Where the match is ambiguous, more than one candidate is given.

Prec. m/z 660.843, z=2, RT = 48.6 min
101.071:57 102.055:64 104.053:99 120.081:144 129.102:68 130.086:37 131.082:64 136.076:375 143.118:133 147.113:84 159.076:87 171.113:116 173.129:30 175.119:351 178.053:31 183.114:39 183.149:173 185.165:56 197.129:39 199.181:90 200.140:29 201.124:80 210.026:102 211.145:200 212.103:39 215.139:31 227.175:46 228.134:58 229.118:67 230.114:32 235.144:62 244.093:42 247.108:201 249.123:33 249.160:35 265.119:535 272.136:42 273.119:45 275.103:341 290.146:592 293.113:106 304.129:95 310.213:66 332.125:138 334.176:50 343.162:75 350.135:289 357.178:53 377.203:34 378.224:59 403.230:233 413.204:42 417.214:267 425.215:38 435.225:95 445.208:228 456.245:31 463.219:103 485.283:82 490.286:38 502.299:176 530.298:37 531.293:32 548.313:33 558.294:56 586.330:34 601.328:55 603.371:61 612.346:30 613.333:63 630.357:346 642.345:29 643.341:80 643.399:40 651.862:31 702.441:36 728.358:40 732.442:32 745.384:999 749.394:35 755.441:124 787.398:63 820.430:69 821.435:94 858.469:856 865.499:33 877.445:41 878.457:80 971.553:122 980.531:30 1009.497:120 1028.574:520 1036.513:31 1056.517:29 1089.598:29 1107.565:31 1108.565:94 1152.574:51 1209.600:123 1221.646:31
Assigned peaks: immonium Q = 101.071, a1 = 102.055, immonium Y = 136.076, internal GL-CO = 143.118, internal GL = 171.113, y1 = 175.119, internal LI-CO = 199.181, internal QV-CO = 200.140, internal ID-CO = 201.124, internal LI = 227.175, internal QV = 228.134, internal ID = 229.118, internal DQ = 244.093, a2 = 265.119, y2-H2O = 272.136, y2-NH3 = 273.119, b2-H2O = 275.103, y2 = 290.146, b2 = 293.113, b3-H2O = 332.125, internal YGL = 334.176, internal DQV = 343.162, b3 = 350.135, internal IDQ = 357.178, y3 = 403.230, a4 = 435.225, b4-H2O = 445.208, internal IDQV = 456.245, b4 = 463.219, y4 = 502.299, b5-H2O = 558.294, y5-NH3 = 613.333, y5 = 630.357, y6-NH3 = 728.358, y6 = 745.384, y7 = 858.469, y8 = 971.553, y9 = 1028.574
Call: EYGLIDQVIN(deam)R - high
Calculated mass: 1319.6721 Da; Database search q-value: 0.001; From protein: ATP-dependent Clp protease proteolytic subunit 1 (clpP1, P54416); Position in protein: 180-190; Species: Synechocystis sp.; Neutral mass: 1319.671 Da

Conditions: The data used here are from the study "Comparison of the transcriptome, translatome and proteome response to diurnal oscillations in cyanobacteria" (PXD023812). Sampled organism(s): Synechocystis sp. PCC 6803 substr. GT-I. Sample details: strain: PCC 6803 substrain GT-I; material: cells; medium: BG-11; setting: turbidostat photobioreactor, artificial day-night light regime, 7% CO2. Protease used: trypsin. Acquired on Q Exactive HF with HCD.